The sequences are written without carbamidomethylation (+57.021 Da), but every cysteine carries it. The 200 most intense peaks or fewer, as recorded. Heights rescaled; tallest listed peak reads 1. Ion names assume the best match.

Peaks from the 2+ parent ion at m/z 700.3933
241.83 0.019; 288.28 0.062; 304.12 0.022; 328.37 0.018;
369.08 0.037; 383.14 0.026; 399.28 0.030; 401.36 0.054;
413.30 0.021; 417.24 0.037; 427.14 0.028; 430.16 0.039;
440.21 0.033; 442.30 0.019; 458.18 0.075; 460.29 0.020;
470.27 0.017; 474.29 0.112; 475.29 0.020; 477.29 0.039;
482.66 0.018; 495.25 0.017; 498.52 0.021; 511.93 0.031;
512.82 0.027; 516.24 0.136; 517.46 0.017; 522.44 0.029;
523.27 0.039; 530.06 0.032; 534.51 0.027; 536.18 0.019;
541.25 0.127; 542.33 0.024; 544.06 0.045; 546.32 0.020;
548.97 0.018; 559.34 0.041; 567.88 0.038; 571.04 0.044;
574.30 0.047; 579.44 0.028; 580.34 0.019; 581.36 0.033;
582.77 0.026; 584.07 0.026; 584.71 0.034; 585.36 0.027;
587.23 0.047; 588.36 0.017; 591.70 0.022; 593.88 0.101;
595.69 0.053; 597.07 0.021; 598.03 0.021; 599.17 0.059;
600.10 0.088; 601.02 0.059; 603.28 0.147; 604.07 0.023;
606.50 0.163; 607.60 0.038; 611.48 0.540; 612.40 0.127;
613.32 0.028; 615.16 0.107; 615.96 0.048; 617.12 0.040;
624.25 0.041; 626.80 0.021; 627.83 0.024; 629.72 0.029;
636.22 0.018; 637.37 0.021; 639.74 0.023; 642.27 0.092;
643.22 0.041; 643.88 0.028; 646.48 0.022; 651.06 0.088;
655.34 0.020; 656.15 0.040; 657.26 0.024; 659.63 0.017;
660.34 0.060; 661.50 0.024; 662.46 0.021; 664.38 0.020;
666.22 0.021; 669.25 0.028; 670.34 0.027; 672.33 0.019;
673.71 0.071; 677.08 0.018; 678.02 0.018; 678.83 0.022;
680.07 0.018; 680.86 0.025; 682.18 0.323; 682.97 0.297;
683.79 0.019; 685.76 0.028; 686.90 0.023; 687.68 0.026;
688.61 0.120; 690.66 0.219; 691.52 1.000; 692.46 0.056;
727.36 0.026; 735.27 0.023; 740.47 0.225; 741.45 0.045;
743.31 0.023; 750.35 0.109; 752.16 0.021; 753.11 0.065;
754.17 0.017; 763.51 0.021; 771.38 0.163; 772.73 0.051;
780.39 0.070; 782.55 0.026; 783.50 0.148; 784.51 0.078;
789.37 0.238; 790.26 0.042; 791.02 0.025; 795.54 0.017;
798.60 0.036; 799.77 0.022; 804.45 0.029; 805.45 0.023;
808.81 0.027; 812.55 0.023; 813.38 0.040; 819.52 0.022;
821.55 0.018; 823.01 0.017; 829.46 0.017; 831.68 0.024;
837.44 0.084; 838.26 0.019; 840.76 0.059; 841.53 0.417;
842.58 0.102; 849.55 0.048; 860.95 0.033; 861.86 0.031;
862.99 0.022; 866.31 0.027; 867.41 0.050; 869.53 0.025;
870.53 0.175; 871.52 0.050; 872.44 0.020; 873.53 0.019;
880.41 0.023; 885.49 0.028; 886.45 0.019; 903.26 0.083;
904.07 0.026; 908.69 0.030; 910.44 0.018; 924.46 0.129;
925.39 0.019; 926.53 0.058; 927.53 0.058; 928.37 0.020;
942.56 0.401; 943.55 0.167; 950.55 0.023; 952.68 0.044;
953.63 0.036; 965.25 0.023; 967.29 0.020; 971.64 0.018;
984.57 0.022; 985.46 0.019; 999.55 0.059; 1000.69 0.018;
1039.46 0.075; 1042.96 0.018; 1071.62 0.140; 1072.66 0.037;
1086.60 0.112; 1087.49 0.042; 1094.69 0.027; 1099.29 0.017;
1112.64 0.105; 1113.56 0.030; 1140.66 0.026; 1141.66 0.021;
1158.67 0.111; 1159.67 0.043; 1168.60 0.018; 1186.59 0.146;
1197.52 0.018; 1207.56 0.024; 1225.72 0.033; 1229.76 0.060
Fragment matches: 288.28 y2 +LR, 401.36 y3 +L, 611.48 y5 +PL, 740.47 y6 +E, 841.53 y7 +T, 942.56 y8 +T, 1071.62 y9 +E, 1158.67 y10 +S, 1229.76 y11 +A, 651.06 y12^2 +A, 458.18 b5, 559.34 b6 +T, 660.34 b7 +T, 789.37 b8 +E, 999.55 b10 +PL, 1112.64 b11 +L, 1225.72 b12 +L, 924.46 y8-H2O, 1140.66 y10-H2O, 606.50 y11-H2O^2, 440.21 b5-H2O, 541.25 b6-H2O, 771.38 b8-H2O, 691.52 precursor-H2O^2, 542.33 b6-H2O 13C, 612.40 y5 13C, 661.50 b7 13C, 741.45 y6 13C, 790.26 b8 13C, 842.58 y7 13C, 925.39 y8-H2O 13C, 943.55 y8 13C, 1000.69 b10 13C, 1072.66 y9 13C, 1113.56 b11 13C, 1159.67 y10 13C
ID: VAASETTEPLLLR (prob. 0.99)
Mods: none
Calculated monoisotopic mass: 1398.7718 Da
Mass error: +0.1 ppm
Share of listed intensity explained: 42%
Backbone bonds with an ion: 11 of 12
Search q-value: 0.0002
Organism: Ceratopteris richardii
Observed mass: 1398.772 Da
Residues the ladder does not order: P9-L10

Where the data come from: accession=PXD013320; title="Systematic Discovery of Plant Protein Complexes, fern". The sample was taken from Ceratopteris richardii. The sample: run type: fraction series; material: frond extract; extract: native extract, size exclusion chromatography. For digestion, trypsin was used. Instrument used: Orbitrap Fusion. Fragment m/z values are accurate only to about 0.5.